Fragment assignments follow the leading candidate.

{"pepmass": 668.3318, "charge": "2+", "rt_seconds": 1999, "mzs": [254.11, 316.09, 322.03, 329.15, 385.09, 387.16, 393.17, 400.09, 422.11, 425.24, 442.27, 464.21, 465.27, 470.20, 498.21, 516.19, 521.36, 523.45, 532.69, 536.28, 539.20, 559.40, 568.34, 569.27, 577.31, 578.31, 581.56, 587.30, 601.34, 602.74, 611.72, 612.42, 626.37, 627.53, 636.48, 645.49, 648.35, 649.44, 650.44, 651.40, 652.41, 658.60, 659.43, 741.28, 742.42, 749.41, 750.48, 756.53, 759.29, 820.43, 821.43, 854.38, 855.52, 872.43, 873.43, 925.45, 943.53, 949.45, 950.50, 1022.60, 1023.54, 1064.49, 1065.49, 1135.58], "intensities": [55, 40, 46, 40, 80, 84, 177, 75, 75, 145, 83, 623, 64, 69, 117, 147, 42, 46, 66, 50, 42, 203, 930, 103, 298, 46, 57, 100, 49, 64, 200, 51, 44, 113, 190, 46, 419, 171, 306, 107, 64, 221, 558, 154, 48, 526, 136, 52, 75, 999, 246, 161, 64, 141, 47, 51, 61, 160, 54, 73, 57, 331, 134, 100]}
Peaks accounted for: 820.43 y8, 568.34 y11²⁺, 464.21 y4, 659.43 precursor-H2O²⁺, 749.41 y7, 648.35 y6, 1064.49 y10, 577.31 y5, 821.43 y8+i, 611.72 y12²⁺, 393.17 y3, 649.44 y6+i, 854.38 b9-H2O, 949.45 y9, 741.28 b8-H2O, 516.19 b5, 872.43 b9, 750.48 y7+i, 1065.49 y10+i, 498.21 b5-H2O, 587.30 b6, 1135.58 y11, 387.16 b4, 759.29 b8, 532.69 y10²⁺, 465.27 y4+i, 943.53 b10, 254.11 b3-H2O, 950.50 y9+i, 925.45 b10-H2O, 873.43 b9+i, 578.31 y5+i, 322.03 y2
Candidate sequences:
  LSAN[Deamidated]EATAIAAM[Oxidation]R 0.99
Modified residues: deamidation on N4 and oxidation on M12; Calculated mass: 1334.6500 Da; Precursor mass error: -0.7 ppm; Backbone bonds with an ion: 11 of 12; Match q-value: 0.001; Measured neutral mass: 1334.649 Da

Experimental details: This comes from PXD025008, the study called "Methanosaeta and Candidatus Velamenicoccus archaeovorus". Conditions of this sample: run type: fraction series; organism: Methanosaeta and Candidatus Velamenicoccus archaeovorus (enrichment culture); material: cells; medium: methanogenic medium with limonene as carbon source; extract: 10 000 S pellet (10kS cells); fraction: gel slice 10. The peptides result from digestion with trypsin. Instrument: LTQ Orbitrap Velos; fragmentation: CID. The fragment scans are low resolution (about ±0.5 m/z).